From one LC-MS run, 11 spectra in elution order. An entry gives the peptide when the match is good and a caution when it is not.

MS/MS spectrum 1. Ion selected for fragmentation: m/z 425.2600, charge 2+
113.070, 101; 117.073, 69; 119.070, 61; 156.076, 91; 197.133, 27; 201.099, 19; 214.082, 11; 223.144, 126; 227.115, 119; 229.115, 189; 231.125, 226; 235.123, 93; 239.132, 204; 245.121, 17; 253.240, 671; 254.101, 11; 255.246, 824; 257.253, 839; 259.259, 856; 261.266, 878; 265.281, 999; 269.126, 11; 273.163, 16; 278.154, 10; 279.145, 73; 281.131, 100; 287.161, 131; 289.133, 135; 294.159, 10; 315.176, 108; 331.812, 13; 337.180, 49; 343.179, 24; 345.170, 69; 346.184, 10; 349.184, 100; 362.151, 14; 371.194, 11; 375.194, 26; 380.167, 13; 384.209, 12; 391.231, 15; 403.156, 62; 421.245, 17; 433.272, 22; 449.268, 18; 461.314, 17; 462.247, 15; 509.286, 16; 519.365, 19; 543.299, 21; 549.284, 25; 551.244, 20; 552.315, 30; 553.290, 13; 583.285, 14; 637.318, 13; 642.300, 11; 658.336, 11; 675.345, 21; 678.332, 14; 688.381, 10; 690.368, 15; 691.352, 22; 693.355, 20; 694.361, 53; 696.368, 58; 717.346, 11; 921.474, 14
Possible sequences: unassigned

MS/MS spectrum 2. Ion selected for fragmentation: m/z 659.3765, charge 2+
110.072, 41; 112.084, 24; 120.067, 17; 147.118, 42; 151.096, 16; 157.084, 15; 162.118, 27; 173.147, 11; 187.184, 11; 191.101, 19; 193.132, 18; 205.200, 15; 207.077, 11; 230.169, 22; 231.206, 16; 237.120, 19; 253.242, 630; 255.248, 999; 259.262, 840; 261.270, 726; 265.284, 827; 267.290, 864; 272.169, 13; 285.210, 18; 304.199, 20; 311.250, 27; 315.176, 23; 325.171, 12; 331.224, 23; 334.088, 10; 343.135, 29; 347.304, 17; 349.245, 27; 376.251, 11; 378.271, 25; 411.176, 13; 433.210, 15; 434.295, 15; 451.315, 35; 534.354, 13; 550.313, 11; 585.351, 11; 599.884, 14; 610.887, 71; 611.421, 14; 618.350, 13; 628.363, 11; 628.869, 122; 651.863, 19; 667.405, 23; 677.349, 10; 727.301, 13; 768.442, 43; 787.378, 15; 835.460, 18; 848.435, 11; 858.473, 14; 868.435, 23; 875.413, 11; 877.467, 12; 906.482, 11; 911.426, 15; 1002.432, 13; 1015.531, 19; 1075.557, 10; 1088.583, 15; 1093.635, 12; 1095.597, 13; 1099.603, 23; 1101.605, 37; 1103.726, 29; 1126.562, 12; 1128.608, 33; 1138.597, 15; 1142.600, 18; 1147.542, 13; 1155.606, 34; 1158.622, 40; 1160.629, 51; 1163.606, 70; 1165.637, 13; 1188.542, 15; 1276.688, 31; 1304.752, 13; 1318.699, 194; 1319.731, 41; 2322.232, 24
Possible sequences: unknown

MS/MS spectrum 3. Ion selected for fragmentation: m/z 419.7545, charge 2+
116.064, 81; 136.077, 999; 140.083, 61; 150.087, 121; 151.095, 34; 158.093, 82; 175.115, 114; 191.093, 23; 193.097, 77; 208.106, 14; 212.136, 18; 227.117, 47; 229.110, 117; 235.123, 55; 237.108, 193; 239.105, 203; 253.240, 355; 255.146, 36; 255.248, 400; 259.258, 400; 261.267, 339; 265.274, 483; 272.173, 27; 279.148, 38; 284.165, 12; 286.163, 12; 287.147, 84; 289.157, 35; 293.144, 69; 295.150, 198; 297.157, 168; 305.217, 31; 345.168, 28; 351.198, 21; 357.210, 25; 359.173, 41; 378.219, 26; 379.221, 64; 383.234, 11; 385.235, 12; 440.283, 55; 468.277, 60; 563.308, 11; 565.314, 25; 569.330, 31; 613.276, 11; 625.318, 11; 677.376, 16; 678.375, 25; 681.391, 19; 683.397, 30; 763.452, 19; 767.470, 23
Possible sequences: not identified

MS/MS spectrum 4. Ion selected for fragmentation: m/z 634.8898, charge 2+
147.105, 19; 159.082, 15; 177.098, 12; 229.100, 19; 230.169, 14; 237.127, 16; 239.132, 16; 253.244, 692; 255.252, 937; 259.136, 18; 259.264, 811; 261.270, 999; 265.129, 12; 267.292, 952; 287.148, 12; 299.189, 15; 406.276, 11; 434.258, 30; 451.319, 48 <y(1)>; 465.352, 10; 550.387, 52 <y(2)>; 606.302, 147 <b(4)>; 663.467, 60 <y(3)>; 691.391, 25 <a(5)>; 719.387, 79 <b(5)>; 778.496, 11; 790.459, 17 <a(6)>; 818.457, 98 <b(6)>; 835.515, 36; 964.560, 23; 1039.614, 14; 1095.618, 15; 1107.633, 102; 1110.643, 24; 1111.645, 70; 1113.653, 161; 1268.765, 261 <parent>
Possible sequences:
1. [Acetyl]-M[Oxidation]RFLLVK[TMTpro] [toss-up]

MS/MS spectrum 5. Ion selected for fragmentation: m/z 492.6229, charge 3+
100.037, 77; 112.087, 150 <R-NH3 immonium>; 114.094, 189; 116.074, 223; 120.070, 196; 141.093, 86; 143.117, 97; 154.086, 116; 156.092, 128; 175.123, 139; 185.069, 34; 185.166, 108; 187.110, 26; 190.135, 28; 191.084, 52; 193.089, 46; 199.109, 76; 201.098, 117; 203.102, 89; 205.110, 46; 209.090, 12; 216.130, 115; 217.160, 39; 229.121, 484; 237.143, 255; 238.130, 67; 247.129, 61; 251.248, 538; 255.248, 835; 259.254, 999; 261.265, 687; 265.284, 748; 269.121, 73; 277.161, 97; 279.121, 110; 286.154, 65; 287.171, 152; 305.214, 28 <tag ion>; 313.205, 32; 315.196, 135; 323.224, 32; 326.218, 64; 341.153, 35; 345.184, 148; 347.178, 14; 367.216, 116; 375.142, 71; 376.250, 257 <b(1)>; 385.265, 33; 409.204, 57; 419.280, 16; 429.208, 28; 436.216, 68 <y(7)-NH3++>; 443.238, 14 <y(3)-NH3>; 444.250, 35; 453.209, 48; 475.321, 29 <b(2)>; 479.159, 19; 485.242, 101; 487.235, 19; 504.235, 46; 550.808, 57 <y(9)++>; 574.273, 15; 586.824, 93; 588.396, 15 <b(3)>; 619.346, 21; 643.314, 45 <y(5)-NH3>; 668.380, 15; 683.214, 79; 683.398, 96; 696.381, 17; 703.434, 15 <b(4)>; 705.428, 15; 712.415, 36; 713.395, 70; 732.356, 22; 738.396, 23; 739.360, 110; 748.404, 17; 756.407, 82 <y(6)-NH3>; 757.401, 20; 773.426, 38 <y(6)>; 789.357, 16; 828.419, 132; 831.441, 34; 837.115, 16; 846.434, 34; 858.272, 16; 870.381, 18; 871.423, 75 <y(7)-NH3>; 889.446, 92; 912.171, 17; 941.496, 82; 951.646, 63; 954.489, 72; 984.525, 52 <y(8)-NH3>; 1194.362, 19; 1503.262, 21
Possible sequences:
1. [TMTpro]-AVLDLEAERR [toss-up]

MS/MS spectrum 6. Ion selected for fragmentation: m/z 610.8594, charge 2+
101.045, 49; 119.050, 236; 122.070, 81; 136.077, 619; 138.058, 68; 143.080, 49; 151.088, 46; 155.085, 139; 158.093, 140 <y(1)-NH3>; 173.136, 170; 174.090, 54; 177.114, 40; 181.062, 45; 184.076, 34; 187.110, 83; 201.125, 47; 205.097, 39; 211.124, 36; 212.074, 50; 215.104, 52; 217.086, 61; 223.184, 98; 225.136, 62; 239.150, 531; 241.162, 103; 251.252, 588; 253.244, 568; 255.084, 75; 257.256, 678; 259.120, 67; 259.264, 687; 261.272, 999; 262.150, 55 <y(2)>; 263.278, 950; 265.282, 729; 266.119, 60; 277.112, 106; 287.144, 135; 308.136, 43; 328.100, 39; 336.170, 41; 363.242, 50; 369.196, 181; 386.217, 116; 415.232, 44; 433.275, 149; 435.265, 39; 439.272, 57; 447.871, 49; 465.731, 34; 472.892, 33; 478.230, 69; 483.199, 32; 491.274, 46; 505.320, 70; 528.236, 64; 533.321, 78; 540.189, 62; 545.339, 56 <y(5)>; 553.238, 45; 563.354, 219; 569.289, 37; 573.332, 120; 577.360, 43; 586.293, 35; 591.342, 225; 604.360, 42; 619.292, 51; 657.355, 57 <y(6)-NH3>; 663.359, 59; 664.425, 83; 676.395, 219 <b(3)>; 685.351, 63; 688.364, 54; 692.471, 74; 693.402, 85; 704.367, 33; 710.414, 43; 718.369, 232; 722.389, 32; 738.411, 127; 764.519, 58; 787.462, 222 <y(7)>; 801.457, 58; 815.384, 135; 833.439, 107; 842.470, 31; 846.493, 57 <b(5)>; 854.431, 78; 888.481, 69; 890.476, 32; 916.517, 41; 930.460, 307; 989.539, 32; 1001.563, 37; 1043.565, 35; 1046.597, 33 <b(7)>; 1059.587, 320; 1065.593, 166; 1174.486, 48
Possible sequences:
1. [TMTpro]-ELEAVLSR [long shot]

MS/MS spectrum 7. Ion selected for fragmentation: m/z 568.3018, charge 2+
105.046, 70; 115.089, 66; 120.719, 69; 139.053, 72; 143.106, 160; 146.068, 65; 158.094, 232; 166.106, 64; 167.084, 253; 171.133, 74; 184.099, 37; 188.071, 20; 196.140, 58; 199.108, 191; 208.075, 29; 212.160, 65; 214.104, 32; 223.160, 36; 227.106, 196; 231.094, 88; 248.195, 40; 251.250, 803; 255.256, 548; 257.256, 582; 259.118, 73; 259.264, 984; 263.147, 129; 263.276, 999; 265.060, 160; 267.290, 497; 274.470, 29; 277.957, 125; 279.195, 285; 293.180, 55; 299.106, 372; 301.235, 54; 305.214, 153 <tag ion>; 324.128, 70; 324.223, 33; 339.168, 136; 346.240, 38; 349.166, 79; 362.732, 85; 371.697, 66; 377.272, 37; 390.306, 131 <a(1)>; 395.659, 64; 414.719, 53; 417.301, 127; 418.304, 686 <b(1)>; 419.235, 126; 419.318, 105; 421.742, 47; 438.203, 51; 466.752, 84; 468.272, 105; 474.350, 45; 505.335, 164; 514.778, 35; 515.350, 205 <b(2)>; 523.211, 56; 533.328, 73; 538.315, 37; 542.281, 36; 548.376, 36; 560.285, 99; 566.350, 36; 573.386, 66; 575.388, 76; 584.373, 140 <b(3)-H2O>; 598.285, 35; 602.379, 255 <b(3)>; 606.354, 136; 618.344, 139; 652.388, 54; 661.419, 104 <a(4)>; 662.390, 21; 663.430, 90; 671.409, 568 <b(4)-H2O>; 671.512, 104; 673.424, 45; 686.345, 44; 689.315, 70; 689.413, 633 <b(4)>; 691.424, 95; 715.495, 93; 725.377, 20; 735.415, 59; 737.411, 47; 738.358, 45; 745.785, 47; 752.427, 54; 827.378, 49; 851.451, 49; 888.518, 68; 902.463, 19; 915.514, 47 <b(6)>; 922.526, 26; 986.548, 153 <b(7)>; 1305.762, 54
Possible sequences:
1. [TMTpro]-LPSSPEAM [toss-up]

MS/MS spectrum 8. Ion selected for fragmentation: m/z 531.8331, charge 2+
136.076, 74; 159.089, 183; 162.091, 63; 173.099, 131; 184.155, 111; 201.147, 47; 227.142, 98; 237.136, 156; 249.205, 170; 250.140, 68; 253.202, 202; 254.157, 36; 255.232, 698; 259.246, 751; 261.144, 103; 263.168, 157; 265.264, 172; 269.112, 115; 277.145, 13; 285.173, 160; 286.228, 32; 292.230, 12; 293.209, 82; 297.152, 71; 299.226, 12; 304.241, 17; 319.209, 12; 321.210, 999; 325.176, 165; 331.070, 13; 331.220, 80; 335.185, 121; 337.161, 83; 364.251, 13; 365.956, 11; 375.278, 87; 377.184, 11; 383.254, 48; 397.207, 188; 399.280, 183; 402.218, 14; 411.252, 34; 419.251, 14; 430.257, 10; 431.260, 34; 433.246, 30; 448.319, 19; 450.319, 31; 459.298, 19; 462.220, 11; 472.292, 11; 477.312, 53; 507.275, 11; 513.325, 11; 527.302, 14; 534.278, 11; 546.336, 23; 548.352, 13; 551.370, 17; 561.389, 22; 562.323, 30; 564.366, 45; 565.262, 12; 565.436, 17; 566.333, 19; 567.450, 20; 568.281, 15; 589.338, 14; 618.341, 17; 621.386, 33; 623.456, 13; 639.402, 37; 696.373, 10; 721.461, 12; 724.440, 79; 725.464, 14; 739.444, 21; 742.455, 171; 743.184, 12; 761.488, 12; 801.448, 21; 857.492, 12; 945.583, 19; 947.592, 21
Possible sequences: no peptide assigned

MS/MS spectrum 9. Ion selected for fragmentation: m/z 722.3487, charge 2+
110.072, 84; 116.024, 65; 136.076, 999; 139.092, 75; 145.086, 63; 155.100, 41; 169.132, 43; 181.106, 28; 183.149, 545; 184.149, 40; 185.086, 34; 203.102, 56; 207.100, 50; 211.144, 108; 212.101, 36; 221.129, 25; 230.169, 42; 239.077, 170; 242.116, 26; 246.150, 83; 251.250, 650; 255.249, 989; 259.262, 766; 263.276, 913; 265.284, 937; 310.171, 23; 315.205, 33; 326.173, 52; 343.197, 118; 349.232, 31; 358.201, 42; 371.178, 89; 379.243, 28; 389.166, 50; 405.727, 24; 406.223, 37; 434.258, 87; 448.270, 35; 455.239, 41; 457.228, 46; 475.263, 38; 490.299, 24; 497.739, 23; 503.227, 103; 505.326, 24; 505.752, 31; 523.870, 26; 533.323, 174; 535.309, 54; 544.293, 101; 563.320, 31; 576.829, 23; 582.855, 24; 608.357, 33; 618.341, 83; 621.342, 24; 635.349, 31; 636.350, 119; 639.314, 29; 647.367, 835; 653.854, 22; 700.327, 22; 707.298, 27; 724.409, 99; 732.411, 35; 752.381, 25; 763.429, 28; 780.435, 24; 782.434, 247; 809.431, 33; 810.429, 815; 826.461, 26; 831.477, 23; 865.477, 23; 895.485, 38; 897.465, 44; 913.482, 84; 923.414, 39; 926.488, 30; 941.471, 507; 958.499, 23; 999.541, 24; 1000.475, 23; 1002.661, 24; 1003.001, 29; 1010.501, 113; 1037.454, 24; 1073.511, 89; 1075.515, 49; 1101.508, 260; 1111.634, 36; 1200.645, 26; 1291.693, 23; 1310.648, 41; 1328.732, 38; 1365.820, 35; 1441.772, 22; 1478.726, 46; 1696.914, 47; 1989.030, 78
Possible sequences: no reliable match

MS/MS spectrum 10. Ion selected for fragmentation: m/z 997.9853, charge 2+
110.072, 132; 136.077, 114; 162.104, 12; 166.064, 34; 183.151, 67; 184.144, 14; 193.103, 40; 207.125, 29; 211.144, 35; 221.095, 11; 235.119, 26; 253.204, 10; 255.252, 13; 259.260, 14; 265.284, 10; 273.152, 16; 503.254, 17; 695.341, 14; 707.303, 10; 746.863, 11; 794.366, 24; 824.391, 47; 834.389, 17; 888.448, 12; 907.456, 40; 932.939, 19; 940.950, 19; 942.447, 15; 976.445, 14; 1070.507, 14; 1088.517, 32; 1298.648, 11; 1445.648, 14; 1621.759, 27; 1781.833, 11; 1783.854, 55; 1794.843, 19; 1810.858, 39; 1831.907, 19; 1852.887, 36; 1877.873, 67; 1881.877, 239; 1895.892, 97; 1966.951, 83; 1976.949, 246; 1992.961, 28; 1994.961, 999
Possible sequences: unknown

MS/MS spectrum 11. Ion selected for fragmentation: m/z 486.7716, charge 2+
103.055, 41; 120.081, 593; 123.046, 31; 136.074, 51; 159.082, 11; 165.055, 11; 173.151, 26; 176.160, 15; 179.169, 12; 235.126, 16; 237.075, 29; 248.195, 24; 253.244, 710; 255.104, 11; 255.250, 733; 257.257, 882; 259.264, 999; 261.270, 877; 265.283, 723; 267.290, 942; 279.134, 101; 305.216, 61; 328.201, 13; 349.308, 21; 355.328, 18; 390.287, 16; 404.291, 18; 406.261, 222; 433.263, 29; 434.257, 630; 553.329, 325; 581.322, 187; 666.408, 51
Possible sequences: no confident match

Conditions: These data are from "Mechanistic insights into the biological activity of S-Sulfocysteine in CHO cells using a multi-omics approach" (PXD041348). Derived from Cricetulus griseus. Digestion enzyme: trypsin. Spectrometer: timsTOF Pro.